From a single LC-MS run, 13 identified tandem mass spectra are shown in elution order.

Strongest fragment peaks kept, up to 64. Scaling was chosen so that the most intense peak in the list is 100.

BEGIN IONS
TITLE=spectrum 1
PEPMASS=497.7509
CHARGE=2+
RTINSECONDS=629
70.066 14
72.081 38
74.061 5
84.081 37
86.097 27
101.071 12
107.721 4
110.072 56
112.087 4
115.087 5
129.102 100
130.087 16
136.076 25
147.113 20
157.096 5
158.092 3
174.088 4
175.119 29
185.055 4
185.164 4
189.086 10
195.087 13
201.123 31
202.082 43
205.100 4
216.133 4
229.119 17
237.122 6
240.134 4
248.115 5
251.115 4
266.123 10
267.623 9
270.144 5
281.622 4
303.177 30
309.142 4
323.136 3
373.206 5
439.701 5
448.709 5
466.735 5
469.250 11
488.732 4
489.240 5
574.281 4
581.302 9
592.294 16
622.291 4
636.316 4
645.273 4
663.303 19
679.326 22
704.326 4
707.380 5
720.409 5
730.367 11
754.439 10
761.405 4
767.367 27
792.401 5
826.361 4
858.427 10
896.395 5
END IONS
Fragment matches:
147.113  y1
592.294  y6
679.326  y7
792.401  y8
202.082  b2
129.102  y1-H2O
130.087  y1-NH3
574.281  y6-H2O
185.055  b2-NH3
174.088  a2
488.732  prec-NH3^2
74.061  imm. T
84.081  imm. K-NH3
86.097  imm. L/I
Proposed peptide: SNLSSGEATK picked at isotope +1
Conf.: firm
Competing matches: none close
Calculated mass: 992.4775 Da
From protein: MICOS complex subunit MIC13 (A0A7M7TCQ8)
Position in protein: 108-117
Protein's organism: Nasonia vitripennis

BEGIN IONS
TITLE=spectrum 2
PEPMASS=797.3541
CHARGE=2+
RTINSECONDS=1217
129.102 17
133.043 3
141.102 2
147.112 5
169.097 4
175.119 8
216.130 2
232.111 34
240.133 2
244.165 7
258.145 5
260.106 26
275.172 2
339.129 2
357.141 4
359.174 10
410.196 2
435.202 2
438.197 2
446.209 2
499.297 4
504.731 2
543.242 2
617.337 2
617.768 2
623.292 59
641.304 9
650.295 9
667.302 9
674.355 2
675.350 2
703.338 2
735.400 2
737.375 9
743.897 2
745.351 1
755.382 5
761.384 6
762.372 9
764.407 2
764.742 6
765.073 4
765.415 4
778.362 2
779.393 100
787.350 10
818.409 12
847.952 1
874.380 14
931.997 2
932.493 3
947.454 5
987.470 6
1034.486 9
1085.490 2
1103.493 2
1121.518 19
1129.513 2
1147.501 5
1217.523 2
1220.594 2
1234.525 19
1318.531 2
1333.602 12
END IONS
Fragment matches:
147.112  y1
275.172  y2
435.202  y3
650.295  y5
787.350  y6
874.380  y7
987.470  y8
1147.501  y9
1234.525  y10
617.768  y10^2
1333.602  y11
667.302  y11^2
260.106  b2
359.174  b3
446.209  b4
1318.531  b11
129.102  y1-H2O
258.145  y2-NH3
133.043  a1
232.111  a2
Proposed peptide: C[Carbamidomethyl]VVSC[Carbamidomethyl]ISHSQC[Carbamidomethyl]QK picked at isotope +1
Conf.: firm
Competing matches: none close
Calculated mass: 1591.6905 Da
From protein: Dumpy (A0A7M7QVF9)
Position in protein: 1558-1570
Protein's organism: Nasonia vitripennis

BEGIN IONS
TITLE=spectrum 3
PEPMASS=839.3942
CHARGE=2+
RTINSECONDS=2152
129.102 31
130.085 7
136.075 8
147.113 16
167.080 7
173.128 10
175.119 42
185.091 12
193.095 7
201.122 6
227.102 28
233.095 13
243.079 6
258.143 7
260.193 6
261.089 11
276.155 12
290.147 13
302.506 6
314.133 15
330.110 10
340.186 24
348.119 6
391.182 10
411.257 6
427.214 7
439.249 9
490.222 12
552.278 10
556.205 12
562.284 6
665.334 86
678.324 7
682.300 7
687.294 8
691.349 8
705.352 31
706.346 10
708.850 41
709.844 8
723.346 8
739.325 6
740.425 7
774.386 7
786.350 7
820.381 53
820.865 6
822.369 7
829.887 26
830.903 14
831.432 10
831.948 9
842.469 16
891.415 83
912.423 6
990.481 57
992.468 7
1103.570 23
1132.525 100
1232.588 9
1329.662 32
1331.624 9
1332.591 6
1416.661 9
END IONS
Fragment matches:
175.119  y1
290.147  y2
490.222  y4
705.352  y6
820.381  y7
891.415  y8
990.481  y9
1103.570  y10
552.278  y10^2
1232.588  y11
1329.662  y12
665.334  y12^2
708.850  y13^2
261.089  b2
348.119  b3
687.294  b6
243.079  b2-H2O
330.110  b3-H2O
556.205  b5-H2O
233.095  a2
829.887  prec-H2O^2
167.080  internal SP-H2O
185.091  internal SP
227.102  internal PE
314.133  internal SPE
340.186  internal PEL
Proposed peptide: EMSPELVADSKAEDR picked at isotope +1
Conf.: firm
Competing matches: none close
Calculated mass: 1675.7723 Da

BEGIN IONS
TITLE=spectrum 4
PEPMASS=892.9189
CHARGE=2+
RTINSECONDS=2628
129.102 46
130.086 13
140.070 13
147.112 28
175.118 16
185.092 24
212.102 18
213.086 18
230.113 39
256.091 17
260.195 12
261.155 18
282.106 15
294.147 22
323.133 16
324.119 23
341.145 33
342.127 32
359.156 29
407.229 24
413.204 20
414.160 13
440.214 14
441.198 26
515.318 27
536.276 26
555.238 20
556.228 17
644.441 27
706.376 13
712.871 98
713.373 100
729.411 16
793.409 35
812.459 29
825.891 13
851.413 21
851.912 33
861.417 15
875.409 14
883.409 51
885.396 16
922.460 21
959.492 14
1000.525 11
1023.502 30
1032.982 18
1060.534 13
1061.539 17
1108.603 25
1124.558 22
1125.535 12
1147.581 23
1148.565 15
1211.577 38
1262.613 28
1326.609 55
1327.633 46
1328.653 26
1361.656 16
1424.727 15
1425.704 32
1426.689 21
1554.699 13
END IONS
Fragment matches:
147.112  y1
294.147  y2
407.229  y3
536.276  y4
706.376  y6
793.409  y7
922.460  y8
1023.502  y9
1124.558  y10
1211.577  y11
1326.609  y12
1554.699  y14
230.113  b2
359.156  b3
129.102  y1-H2O
130.086  y1-NH3
729.411  y7-CH4SO
1147.581  y11-CH4SO
1262.613  y12-CH4SO
212.102  b2-H2O
213.086  b2-NH3
341.145  b3-H2O
342.127  b3-NH3
440.214  b4-H2O
441.198  b4-NH3
555.238  b5-H2O
556.228  b5-NH3
883.409  prec-H2O^2
Proposed peptide: QTEVDSTTESGLELM[Oxidation]K picked at isotope +1
Conf.: firm
Competing matches: none close
Calculated mass: 1782.8193 Da
From protein: Microtubule-actin cross-linking factor 1 (A0A7M7Q4I4)
Position in protein: 6181-6196
Protein's organism: Nasonia vitripennis

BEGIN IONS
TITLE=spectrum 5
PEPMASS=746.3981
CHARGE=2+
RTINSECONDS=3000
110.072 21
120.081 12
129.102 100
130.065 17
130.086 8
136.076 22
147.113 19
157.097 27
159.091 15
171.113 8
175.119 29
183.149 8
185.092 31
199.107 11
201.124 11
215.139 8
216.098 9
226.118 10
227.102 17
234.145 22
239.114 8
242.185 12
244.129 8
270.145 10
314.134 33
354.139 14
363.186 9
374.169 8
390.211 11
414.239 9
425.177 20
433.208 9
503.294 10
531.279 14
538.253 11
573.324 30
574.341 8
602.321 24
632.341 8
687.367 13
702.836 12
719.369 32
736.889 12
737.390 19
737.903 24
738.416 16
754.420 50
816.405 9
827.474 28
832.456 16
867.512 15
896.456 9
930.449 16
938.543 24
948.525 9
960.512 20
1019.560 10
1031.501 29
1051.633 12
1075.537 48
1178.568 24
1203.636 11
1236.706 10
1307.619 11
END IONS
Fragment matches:
175.119  y1
390.211  y3
503.294  y4
632.341  y5
719.369  y6
832.456  y7
960.512  y8
1075.537  y9
1203.636  y10
602.321  y10^2
531.279  b5
270.145  b3-H2O
736.889  prec-H2O^2
737.390  prec-H2O^2+i
Proposed peptide: SSLKDQLSELSQR picked at isotope +1
Conf.: firm
Competing matches: none close
Calculated mass: 1489.7736 Da

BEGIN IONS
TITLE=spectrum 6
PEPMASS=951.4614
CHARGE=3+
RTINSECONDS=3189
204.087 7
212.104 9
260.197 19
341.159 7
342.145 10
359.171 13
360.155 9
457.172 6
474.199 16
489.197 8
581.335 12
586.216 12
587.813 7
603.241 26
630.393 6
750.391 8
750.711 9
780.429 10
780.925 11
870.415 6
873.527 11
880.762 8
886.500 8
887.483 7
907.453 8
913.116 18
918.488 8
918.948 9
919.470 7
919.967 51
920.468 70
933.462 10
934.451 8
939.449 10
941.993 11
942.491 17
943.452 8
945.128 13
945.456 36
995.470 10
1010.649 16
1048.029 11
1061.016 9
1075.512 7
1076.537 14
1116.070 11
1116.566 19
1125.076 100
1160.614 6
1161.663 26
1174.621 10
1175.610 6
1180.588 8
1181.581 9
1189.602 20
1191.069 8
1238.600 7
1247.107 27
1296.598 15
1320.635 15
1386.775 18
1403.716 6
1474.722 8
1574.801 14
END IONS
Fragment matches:
260.197  y2
630.393  y5
873.527  y7
1174.621  y9
587.813  y9^2
1048.029  y18^2
1076.537  y19^2
1125.076  y20^2
1189.602  y21^2
1247.107  y22^2
1320.635  y23^2
880.762  y23^3
913.116  y24^3
212.104  b2
359.171  b3
474.199  b4
603.241  b5
1296.598  b23^2
1116.070  y20-H2O^2
1116.566  y20-NH3^2
1180.588  y21-H2O^2
1238.600  y22-NH3^2
341.159  b3-H2O
342.145  b3-NH3
457.172  b4-NH3
586.216  b5-NH3
945.128  prec-H2O^3
945.456  prec-NH3^3
360.155  internal PFD
489.197  internal PFDE
Proposed peptide: NPFDEPGPPGRPEATDWDKDRVDLK picked at isotope +1
Conf.: good
Competing matches: none close
Calculated mass: 2850.3573 Da

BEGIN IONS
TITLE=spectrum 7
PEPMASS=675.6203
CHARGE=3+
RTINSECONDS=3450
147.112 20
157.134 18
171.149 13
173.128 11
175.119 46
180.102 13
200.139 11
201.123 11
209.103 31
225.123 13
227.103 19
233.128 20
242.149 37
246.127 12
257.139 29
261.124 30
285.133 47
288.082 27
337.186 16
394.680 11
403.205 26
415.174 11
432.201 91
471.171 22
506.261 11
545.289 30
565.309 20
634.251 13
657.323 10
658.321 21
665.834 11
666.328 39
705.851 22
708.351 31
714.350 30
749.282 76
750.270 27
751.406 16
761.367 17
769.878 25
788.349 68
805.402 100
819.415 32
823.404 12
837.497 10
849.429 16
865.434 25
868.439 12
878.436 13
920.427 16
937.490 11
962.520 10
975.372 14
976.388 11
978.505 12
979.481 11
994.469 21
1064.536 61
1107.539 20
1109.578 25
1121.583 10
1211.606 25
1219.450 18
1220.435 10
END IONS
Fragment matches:
175.119  y1
432.201  y3
545.289  y4
708.351  y5
805.402  y6
403.205  y6^2
920.427  y7
209.103  b2
749.282  b6
975.372  b8
1219.450  b10
415.174  y3-NH3
471.171  internal DPEE
Proposed peptide: AHFDYDPEEDPYIPC[Carbamidomethyl]R picked at isotope +1
Conf.: firm
Competing matches: none close
Calculated mass: 2022.8418 Da

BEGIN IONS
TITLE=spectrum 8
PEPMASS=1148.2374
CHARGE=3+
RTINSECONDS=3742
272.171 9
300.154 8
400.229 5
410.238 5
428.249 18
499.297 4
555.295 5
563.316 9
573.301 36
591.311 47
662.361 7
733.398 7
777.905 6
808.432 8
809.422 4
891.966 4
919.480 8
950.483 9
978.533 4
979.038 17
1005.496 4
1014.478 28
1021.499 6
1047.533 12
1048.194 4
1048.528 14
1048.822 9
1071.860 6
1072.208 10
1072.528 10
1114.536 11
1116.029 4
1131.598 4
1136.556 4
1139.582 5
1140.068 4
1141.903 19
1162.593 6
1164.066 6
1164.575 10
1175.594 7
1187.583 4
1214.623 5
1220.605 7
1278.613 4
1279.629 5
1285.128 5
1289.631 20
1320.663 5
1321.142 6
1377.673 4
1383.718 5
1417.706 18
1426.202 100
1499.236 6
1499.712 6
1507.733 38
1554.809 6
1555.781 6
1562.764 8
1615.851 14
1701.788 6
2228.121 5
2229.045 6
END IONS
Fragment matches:
272.171  y2
400.229  y3
499.297  y4
662.361  y5
733.398  y6
919.480  y7
1047.533  y9
1175.594  y10
1289.631  y11
1417.706  y12
1554.809  y13
777.905  y13^2
1021.499  y17^2
1114.536  y18^2
1164.066  y19^2
1220.605  y20^2
1285.128  y21^2
1320.663  y22^2
1377.673  y23^2
1426.202  y24^2
1507.733  y25^2
1071.860  y27^3
300.154  b3
428.249  b4
591.311  b5
1214.623  b11
1499.236  y25-NH3^2
1562.764  y26-H2O^2
410.238  b4-H2O
573.301  b5-H2O
563.316  a5
1141.903  prec-H2O^3
1048.528  y9+i
1164.575  y19^2+i
Proposed peptide: EVAKYPNAELVWTQEEHKNQGAWAYVQPR picked at isotope +1
Conf.: firm
Competing matches: none close
Calculated mass: 3440.6902 Da

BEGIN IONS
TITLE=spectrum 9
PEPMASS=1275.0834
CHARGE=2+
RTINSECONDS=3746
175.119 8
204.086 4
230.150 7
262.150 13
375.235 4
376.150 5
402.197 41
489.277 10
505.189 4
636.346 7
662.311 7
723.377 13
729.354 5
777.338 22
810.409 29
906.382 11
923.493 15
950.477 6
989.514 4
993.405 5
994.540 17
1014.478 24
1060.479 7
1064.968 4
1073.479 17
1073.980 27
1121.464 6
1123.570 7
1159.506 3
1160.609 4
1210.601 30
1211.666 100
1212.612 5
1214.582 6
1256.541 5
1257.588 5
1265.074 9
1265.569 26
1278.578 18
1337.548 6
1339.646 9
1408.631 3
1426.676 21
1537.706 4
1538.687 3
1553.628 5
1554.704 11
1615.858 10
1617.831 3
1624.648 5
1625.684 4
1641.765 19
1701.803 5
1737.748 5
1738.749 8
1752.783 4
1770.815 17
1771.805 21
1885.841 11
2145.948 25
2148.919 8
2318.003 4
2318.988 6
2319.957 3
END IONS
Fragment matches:
175.119  y1
262.150  y2
375.235  y3
489.277  y4
636.346  y5
723.377  y6
810.409  y7
923.493  y8
994.540  y9
1123.570  y10
1210.601  y11
1339.646  y12
1426.676  y13
1641.765  y15
1770.815  y16
1885.841  y17
2145.948  y19
1073.479  y19^2
2318.003  y21
1159.506  y21^2
230.150  b2
402.197  b4
662.311  b6
777.338  b7
906.382  b8
993.405  b9
1121.464  b10
1337.548  b12
1553.628  b14
1624.648  b15
1737.748  b16
1537.706  y14-NH3
1752.783  y16-H2O
1064.968  y19-NH3^2
1265.074  prec-H2O^2
1265.569  prec-NH3^2
376.150  internal DPY
505.189  internal PYDE
1073.980  y19^2+i
1738.749  b16+i
1771.805  y16+i
2318.988  y21+i
Proposed peptide: TKGDPYDESQSESEALSSFNISR picked at isotope +2
Conf.: firm
Competing matches: none close
Calculated mass: 2546.1409 Da

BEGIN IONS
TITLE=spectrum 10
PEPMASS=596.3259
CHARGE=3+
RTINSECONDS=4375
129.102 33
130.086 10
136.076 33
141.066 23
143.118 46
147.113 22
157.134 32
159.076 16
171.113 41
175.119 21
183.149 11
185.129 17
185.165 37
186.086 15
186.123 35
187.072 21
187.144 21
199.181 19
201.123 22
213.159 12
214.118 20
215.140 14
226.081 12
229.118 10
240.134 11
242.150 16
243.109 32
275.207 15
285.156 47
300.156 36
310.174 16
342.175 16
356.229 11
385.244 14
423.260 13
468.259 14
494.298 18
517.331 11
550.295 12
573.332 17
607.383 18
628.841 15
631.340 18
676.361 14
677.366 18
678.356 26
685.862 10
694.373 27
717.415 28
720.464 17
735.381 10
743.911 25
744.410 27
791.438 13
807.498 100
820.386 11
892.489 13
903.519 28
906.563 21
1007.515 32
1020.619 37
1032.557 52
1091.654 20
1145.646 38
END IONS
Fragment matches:
147.113  y1
275.207  y2
517.331  y4
717.415  y6
903.519  y8
1032.557  y9
1145.646  y10
573.332  y10^2
694.373  y12^2
743.911  y13^2
187.072  b2
300.156  b3
129.102  y1-H2O
130.086  y1-NH3
628.841  y11-NH3^2
685.862  y12-NH3^2
791.438  y14-H2O^2
159.076  a2
342.175  internal VNQ
744.410  y13^2+i
Proposed peptide: ADIVNQIESVAEIEKK picked at isotope +1
Conf.: firm
Competing matches: none close
Calculated mass: 1784.9520 Da
From protein: NADH dehydrogenase [ubiquinone] 1 alpha subcomplex subunit 5 (A0A7M6W8F8)
Position in protein: 56-71
Protein's organism: Nasonia vitripennis

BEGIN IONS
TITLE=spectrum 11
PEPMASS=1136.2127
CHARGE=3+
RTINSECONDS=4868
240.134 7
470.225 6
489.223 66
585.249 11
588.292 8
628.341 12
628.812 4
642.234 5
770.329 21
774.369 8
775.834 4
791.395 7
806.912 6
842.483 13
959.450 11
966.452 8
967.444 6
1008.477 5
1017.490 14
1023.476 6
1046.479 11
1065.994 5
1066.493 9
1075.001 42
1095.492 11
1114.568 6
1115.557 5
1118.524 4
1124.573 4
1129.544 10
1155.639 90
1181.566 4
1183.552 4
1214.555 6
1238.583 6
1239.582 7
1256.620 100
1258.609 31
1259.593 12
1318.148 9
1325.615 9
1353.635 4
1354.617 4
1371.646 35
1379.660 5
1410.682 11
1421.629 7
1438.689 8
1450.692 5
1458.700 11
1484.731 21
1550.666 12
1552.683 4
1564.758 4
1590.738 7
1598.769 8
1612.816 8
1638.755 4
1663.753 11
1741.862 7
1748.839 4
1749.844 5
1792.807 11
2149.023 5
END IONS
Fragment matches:
489.223  y4
588.292  y5
774.369  y6
959.450  y8
1046.479  y9
1256.620  y11
628.812  y11^2
1371.646  y12
1484.731  y13
1612.816  y14
806.912  y14^2
1741.862  y15
1318.148  y22^2
1410.682  y25^2
1638.755  y29^2
470.225  b4
585.249  b5
770.329  b8
966.452  b10
1095.492  b11
1421.629  b13
1550.666  b14
775.834  b14^2
1663.753  b15
1792.807  b16
1017.490  b18^2
1075.001  b19^2
1458.700  b26^2
1239.582  y11-NH3
1353.635  y12-H2O
1354.617  y12-NH3
1008.477  b18-H2O^2
1065.994  b19-H2O^2
1066.493  b19-NH3^2
1129.544  prec-H2O^3
Proposed peptide: KPEDDGGAPVEYYEIEKLDPLSGQWVPC[Carbamidomethyl]GR picked at isotope +2
Conf.: firm
Competing matches: none close
Calculated mass: 3403.6031 Da

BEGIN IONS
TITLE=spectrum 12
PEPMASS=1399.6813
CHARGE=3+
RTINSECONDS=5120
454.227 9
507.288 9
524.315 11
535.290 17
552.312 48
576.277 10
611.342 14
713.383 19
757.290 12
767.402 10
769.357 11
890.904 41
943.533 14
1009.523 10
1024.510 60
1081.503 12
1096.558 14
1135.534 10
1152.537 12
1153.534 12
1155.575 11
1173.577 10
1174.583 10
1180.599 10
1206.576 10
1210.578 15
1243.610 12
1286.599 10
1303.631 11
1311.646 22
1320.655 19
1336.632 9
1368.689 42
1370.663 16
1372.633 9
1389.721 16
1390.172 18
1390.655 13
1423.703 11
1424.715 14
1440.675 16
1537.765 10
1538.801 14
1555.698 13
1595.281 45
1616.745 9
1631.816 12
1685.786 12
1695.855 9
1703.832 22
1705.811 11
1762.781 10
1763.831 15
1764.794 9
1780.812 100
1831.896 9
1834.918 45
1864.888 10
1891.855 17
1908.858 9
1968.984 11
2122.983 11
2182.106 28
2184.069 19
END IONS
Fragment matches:
611.342  y5
1024.510  y9
1153.534  y10
1210.578  y11
1311.646  y12
1440.675  y13
1555.698  y14
1780.812  y17
890.904  y17^2
1908.858  y18
2122.983  y20
1390.172  y27^2
552.312  b6
1173.577  b11
1320.655  b12
1703.832  b16
1135.534  y10-H2O
769.357  y14-H2O^2
1762.781  y17-H2O
1891.855  y18-NH3
535.290  b6-NH3
1155.575  b11-H2O
1303.631  b12-NH3
524.315  a6
1174.583  b11+i
Proposed peptide: LGPNAVPFTFEFPQSAPSSVTLQPGADETGEPC[Carbamidomethyl]GVTYTVK picked at isotope +1
Conf.: good
Competing matches: none close
Calculated mass: 4195.0096 Da
From protein: Arrestin C-terminal-like domain-containing protein (A0A7M7QWR0)
Position in protein: 108-147
Protein's organism: Nasonia vitripennis

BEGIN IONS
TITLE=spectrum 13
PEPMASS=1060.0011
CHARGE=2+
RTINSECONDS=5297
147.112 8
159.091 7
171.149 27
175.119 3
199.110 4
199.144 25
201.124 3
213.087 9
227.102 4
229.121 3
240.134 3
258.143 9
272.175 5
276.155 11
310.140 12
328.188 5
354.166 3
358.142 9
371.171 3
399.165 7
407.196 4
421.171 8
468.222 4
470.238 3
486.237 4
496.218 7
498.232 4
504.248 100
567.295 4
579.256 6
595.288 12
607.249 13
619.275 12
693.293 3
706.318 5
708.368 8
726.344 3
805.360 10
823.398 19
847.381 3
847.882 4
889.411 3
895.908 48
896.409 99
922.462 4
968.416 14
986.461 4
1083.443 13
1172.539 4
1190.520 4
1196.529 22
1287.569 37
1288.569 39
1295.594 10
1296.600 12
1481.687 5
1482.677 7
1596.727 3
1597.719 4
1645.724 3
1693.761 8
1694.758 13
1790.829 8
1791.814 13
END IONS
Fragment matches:
147.112  y1
276.155  y2
407.196  y3
504.248  y4
619.275  y5
805.360  y6
968.416  y7
1083.443  y8
1196.529  y9
1295.594  y10
1481.687  y11
1693.761  y13
847.381  y13^2
1790.829  y14
895.908  y14^2
199.144  b2
328.188  b3
823.398  b7
922.462  b8
258.143  y2-H2O
486.237  y4-H2O
171.149  a2
213.087  internal PD
227.102  internal EP
310.140  internal PPD
358.142  internal PME
399.165  internal PDW
496.218  internal PPDW
498.232  internal PDWV
595.288  internal PPDWV
708.368  internal PPDWVL
726.344  internal PDWVLD
159.091  imm. W
847.882  y13^2+i
896.409  y14^2+i
1296.600  y10+i
1694.758  y13+i
Proposed peptide: VVEPPDWVLDYWDPMEK picked at isotope +1
Conf.: firm
Competing matches: none close
Calculated mass: 2116.9816 Da
From protein: NADH dehydrogenase [ubiquinone] 1 beta subcomplex subunit 9 (100113746, A0A7M6UVS2)
Position in protein: 93-109
Protein's organism: Nasonia vitripennis

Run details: This one is from Nasonia vitripennis. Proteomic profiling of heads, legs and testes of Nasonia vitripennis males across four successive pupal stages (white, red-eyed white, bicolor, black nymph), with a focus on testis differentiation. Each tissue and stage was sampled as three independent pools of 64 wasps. Peptides were produced with trypsin as the protease. Note that the instrument was Q Exactive HF.